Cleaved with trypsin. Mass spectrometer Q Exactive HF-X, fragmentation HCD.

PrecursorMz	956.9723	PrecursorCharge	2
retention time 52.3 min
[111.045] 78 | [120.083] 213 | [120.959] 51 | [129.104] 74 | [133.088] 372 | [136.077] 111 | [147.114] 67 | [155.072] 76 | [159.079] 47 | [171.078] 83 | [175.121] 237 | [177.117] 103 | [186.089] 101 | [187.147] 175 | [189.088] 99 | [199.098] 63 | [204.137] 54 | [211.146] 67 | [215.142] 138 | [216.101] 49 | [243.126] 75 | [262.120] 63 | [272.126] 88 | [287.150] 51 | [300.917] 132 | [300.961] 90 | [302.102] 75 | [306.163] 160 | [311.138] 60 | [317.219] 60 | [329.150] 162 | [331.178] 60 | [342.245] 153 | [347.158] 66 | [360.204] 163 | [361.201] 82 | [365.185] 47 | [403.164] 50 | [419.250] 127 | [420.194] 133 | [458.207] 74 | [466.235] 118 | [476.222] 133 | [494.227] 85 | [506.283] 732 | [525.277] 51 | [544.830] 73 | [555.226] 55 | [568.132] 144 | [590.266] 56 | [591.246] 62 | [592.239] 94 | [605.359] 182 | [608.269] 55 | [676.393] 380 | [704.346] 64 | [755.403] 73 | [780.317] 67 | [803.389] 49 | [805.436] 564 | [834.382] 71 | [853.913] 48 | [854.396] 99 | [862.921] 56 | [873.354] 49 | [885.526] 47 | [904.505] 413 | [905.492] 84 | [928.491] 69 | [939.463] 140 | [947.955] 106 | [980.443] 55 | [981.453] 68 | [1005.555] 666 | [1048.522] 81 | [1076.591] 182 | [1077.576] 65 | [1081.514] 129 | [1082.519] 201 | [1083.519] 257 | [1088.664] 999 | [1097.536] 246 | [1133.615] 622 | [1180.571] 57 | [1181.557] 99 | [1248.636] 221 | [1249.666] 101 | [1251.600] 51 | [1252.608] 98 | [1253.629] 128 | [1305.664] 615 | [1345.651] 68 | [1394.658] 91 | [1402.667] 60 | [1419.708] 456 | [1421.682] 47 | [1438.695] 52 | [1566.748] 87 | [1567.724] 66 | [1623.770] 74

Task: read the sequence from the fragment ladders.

The precursor m/z of 956.9723 at charge 2+ translates to a neutral mass of 1911.930 Da.

y-ion ladder, read starting at the C-terminus, from H2O plus a proton (19.018):
y1 175.121: +156.103 = R
y2 306.163: +131.042 = M
y3 419.250: +113.087 = L/I
y4 506.283: +87.033 = S
y5 605.359: +99.076 = V
y6 676.393: +71.034 = A
y7 805.436: +129.043 = E
y8 904.505: +99.069 = V
y9 1005.555: +101.050 = T
y10 1076.591: +71.036 = A
y11 1133.615: +57.024 = G
y12 1248.636: +115.021 = D
y13 1305.664: +57.028 = G
y14 1419.708: +114.044 = N
Taking the last y ion from MH+ leaves 493.23 = a gap (residues unknown)

b ladder as read from the N-terminus, with a proton (1.007) as the base:
b2 189.088: +188.081 = a gap (could be G + M, or S + T, in either order)
b4 347.158: +158.070 = a gap (could be A + S, or G + T, in either order)
b5 494.227: +147.069 = F
b6 608.269: +114.042 = N
b8 780.317: +172.048 = a gap (could be D + G, in either order)

The steps fix [gap 188.081][gap 158.070]FNGDGATVEAVSLMR, where a mass stands for residues that they leave open. Mass does not tell L from I, so L stands for either.

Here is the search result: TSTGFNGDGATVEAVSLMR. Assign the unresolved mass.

The gap of 188.081 is TS, calculated 188.080.
The gap of 158.070 is TG, calculated 158.069.
The peptide's calculated mass is 1911.900 Da.

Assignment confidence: 0.99
Peaks accounted for:
mz,ion
506.28,y4
1005.56,y9
1133.62,y11
1305.66,y13
805.44,y7
1419.71,y14
904.51,y8
676.39,y6
175.12,y1
1248.64,y12
120.08,Imm-F
1076.59,y10
605.36,y5
329.15,b4-H2O
306.16,y2
420.19,internal TGFN
476.22,b5-H2O
419.25,y3
466.24,a5
947.96,precursor-H2O^2
189.09,b2
272.13,b3-H2O
494.23,b5
171.08,b2-H2O
780.32,b8
347.16,b4
262.12,internal FN
591.25,b6-NH3
1402.67,y14-NH3
590.27,b6-H2O
862.92,y17^2
608.27,b6
803.39,y16-H2O^2
853.91,y17-H2O^2
159.08,internal TG